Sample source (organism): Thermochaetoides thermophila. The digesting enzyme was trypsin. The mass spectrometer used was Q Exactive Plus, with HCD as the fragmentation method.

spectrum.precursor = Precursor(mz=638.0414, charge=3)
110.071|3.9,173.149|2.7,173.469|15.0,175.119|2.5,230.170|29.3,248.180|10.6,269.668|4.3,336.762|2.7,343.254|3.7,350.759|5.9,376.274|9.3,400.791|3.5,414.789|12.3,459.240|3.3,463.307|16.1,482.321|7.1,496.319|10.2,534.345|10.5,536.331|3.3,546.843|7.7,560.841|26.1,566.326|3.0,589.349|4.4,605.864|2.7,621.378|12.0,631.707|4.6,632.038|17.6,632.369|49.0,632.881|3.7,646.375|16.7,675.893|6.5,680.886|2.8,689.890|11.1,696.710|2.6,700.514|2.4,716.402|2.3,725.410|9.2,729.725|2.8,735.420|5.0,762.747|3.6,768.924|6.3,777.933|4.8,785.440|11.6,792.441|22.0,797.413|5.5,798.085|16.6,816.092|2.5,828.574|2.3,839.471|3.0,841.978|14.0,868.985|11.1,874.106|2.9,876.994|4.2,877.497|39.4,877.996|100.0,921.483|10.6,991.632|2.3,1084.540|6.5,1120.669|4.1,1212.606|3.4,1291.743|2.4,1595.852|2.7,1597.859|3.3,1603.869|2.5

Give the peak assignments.
376.274 y1 +K(tmt), 463.307 y2 +S, 534.345 y3 +A, 621.378 y4 +S, 735.420 y5 +N, 792.441 y6 +G, 921.483 y7 +E, 1084.540 y8 +Y, 1212.606 y9 +Q, 785.440 y10^2 +K(tmt), 343.254 b1 +(tmt)-L, 700.514 b2 +K(tmt), 350.759 b2^2, 828.574 b3 +Q, 414.789 b3^2, 991.632 b4 +Y, 496.319 b4^2, 1120.669 b5 +E, 560.841 b5^2, 589.349 b6^2 +G, 1291.743 b7 +N, 646.375 b7^2, 689.890 b8^2 +S, 725.410 b9^2 +A, 768.924 b10^2 +S, 680.886 b8-H2O^2, 716.402 b9-H2O^2, 632.038 precursor-H2O^3, 632.369 precursor-NH3^3, 230.170 tag ion

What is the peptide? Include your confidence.
(tmt)-LK(tmt)QYEGNSASK(tmt)
Estimated confidence: almost certain
Other possibilities: none

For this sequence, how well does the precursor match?
m/z (calc) = 638.0417; error = -0.5 ppm.

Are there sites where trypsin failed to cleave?
1, C-terminal to K2.